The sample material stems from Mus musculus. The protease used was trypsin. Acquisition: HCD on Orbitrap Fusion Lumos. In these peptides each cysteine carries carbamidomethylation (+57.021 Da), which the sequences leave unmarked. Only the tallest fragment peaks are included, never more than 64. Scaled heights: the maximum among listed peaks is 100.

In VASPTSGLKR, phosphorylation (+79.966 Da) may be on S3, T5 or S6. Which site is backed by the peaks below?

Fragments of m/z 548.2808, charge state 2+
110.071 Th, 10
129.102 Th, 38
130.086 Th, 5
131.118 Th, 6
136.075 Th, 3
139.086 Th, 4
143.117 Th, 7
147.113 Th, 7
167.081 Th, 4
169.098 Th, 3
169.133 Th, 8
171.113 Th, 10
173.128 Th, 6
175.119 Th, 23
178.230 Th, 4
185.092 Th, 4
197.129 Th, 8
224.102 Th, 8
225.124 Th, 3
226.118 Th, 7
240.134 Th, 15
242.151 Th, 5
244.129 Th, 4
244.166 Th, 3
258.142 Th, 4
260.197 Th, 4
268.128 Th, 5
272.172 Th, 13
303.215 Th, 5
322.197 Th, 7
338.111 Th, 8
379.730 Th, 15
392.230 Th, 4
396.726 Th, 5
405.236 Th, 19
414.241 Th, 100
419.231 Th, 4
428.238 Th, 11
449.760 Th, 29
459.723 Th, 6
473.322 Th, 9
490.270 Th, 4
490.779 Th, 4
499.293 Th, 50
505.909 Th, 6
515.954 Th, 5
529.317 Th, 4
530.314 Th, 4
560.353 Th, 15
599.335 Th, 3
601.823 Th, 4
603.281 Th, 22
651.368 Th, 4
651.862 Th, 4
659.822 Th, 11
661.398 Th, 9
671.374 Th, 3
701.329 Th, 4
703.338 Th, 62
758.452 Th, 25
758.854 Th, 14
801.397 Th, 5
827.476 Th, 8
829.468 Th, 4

Localized to S3: VAS(+79.97)PTSGLKR. The site that agrees with y7++ at 379.730, y6 at 661.398 and y7 at 758.452 is S3 and not T5. Localization to S3 is in line with y7++ at 379.730, y5 at 560.353 and y7 at 758.452; localization to S6 is not.

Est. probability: 0.99
Fragment matches: {"143.117": "a2", "171.113": "b2", "175.119": "y1", "240.134": "b3-H3PO4", "303.215": "y2", "322.197": "y6-H2O++", "338.111": "b3", "379.730": "y7++", "414.241": "y8-H3PO4++", "449.760": "y9-H3PO4++", "473.322": "y4", "499.293": "parent-H3PO4++", "560.353": "y5", "661.398": "y6", "758.452": "y7", "827.476": "y8-H3PO4"}